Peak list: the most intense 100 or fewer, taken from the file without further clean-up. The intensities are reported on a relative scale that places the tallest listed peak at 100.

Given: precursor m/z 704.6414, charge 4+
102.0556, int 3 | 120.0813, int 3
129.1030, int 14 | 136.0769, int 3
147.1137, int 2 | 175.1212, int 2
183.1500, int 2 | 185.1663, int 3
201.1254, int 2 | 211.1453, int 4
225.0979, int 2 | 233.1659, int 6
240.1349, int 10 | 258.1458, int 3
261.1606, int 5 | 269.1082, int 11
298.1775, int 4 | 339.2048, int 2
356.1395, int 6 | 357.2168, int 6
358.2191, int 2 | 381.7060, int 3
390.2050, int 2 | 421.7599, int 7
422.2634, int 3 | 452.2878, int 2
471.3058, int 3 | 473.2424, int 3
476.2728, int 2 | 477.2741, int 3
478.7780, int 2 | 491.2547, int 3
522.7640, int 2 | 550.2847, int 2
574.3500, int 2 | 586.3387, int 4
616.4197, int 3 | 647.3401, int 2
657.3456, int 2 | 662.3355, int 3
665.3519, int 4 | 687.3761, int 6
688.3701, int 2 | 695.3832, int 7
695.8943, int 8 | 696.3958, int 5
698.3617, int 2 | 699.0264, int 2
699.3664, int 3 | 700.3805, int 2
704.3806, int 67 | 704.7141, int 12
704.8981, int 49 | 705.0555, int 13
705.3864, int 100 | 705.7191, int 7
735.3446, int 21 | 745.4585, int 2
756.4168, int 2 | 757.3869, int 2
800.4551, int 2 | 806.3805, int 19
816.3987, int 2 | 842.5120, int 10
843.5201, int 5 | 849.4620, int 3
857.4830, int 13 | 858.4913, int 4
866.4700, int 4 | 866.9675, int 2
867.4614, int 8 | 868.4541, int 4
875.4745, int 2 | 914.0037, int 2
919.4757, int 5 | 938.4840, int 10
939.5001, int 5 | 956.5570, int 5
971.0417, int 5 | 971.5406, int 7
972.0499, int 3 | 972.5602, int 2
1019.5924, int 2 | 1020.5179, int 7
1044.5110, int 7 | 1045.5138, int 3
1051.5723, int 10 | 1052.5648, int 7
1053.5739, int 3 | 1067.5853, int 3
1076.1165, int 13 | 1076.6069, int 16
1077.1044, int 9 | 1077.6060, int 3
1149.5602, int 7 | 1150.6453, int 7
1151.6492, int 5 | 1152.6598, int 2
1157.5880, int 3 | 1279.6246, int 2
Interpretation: MHSPLVPIPPRASQYGIEPELVKTR
Estimated confidence: confident, 99%
Molecular formula: C127H207N35O35S
Calculated mass: 2814.5215 Da
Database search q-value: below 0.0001
From protein: Uncharacterized protein (DEACI_1577, A0A8S0WN10)
Residues: 1-25
Protein's organism: Acididesulfobacillus acetoxydans
What each peak is:
y1	175.1212
y5	616.4197
y6	745.4585
y7	842.5120
y7(2+)	421.7599
y17(2+)	971.0417
y19(2+)	1076.1165
b2	269.1082
b3	356.1395
b6	665.3519
b7(2+)	381.7060
b8	875.4745
b14(2+)	756.4168
b16(2+)	866.4700
y8-H2O(2+)	477.2741
y19-NH3(2+)	1067.5853
b6-H2O	647.3401
b8-H2O	857.4830
b10-H2O	1051.5723
b17-H2O(2+)	914.0037
p-NH3(4+)	700.3805
int. SPL	298.1775
immonium E	102.0556
immonium Y	136.0769
y7(2+) M+1	422.2634
y7 M+1	843.5201
b8-H2O M+1	858.4913
b16(2+) M+1	866.9675
y17(2+) M+1	971.5406
y17(2+) M+2	972.0499
y17(2+) M+3	972.5602
Probably mixed in: LFETIAPQYDGR [z=2] - b2 261.1606, b3 390.2050, b4 491.2547, y6 735.3446, y7 806.3805, y8 919.4757, y9 1020.5179, y10 1149.5602

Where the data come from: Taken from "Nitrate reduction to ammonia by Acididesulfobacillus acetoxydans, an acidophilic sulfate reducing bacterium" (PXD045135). The material is from Acididesulfobacillus acetoxydans. Sample details: strain: DSM 29876; material: cells; medium: anoxic basal medium with glycerol and yeast extract; time: mid-exponential phase; treatment: sulfate as electron acceptor (20 mM sulfate). The protein sample was treated with trypsin for digestion. The spectra come from Orbitrap Exploris 480, and fragmentation was by HCD.